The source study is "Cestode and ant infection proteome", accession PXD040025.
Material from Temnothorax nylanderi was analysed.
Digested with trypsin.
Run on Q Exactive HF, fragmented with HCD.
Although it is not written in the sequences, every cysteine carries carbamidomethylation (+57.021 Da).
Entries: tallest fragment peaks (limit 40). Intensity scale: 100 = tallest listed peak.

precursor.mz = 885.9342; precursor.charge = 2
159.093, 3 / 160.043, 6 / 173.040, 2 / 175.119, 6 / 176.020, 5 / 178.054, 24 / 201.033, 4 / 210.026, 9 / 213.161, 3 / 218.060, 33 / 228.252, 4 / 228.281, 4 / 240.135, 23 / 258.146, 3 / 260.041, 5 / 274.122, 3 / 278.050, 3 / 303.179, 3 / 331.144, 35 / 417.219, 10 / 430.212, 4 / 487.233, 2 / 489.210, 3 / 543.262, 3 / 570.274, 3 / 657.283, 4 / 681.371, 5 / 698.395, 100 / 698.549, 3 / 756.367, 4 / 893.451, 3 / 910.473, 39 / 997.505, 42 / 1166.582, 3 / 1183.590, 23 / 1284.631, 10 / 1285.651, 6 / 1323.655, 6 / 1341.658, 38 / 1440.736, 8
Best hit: GCLVGTWSPDPAINQR (high)
Bond coverage: 11 of 15 | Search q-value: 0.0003
Labelled peaks: 175.119 is y1, 303.179 is y2, 417.219 is y3, 698.395 is y6, 910.473 is y8, 997.505 is y9, 1183.590 is y10, 1284.631 is y11, 1341.658 is y12, 1440.736 is y13, 218.060 is b2, 331.144 is b3, 430.212 is b4, 487.233 is b5, 681.371 is y6-NH3, 893.451 is y8-NH3, 1323.655 is y12-H2O, 570.274 is b6-H2O, 213.161 is int LV, 240.135 is int VGT-H2O, 258.146 is int VGT, 274.122 is int CL, 159.093 is imm W